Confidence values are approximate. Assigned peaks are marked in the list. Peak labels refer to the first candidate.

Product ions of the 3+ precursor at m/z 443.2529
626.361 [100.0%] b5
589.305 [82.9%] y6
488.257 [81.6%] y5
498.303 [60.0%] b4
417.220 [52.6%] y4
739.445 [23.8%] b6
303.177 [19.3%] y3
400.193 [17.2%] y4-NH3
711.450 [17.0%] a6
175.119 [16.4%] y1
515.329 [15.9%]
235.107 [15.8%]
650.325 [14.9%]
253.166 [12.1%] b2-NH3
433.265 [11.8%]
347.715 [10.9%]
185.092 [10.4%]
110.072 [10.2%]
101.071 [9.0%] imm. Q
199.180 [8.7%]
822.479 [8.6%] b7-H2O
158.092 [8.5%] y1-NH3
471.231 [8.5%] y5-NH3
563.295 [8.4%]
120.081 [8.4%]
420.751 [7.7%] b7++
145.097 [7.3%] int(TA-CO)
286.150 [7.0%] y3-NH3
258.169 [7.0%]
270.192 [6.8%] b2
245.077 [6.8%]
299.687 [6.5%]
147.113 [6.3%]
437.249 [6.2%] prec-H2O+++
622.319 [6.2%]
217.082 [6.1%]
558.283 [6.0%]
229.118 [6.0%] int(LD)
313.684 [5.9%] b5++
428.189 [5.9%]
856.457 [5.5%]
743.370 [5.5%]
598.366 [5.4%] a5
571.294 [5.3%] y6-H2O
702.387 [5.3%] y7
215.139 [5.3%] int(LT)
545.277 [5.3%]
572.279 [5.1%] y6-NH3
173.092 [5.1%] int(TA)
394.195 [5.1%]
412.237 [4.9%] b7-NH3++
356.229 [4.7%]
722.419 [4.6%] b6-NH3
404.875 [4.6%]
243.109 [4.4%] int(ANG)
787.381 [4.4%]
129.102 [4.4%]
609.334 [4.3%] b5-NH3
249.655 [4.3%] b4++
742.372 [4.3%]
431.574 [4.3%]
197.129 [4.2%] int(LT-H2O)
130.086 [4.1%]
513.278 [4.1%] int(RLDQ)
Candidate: LRLDQLTANGAR 99%
Elemental formula: C55H98N20O18 | Calculated mass: 1326.7368 Da | Precursor mass error: +0.1 ppm | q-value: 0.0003 | Measured neutral mass: 1326.737 Da

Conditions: The sample was sourced from Sus scrofa domesticus. Synaptosomes were solubilised in digitonin or LMNG, with optional anti-GluA2 pre-depletion, then GluA4 complexes were purified by nanobody. Eluates were reduced, alkylated and trypsin-digested, then desalted on stage tips. Nano-LC C18 Q Exactive Plus DDA top15; MaxQuant LFQ/iBAQ. Sample conditions: material: cerebellar synaptosome AMPA receptor complexes; treatment: GluA4 nanobody (Nb74) pull-down. Digestion of the proteins employed trypsin. Mass spectrometer Q Exactive Plus, fragmentation HCD.